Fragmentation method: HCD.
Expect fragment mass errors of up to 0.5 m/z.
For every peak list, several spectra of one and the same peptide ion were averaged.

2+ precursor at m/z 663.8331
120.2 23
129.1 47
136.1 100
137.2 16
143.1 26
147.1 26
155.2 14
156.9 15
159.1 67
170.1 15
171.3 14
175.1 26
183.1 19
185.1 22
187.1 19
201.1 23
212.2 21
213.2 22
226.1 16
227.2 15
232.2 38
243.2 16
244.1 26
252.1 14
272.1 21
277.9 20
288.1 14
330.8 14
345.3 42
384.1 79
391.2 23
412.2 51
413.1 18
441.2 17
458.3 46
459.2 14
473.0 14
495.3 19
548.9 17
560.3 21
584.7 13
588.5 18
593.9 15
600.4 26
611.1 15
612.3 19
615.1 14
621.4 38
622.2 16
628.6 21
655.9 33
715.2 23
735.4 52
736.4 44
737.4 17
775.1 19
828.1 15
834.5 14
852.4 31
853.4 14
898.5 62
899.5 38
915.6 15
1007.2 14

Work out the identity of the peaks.
175.1 y_1 +R | 232.2 y_2 +G | 345.3 y_3 +L | 458.3 y_4 +L | 621.4 y_5 +Y | 735.4 y_6 +N | 898.5 y_7 +Y | 243.2 b_3 +QGG | 226.1 b_3-17 | 412.2 b_4-17 | 852.4 b_7-17 | 136.1 immonium Y | 159.1 immonium W | 413.1 b_4-17 13C | 459.2 y_4 13C | 622.2 y_5 13C | 853.4 b_7-17 13C | 899.5 y_7 13C

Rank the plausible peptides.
{"QGGWYNYLLGR": "almost certain"}

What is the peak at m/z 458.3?
At m/z 458.3: y_4, corresponding to the last 4 residues (LLGR), charge 1+.

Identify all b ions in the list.
b3.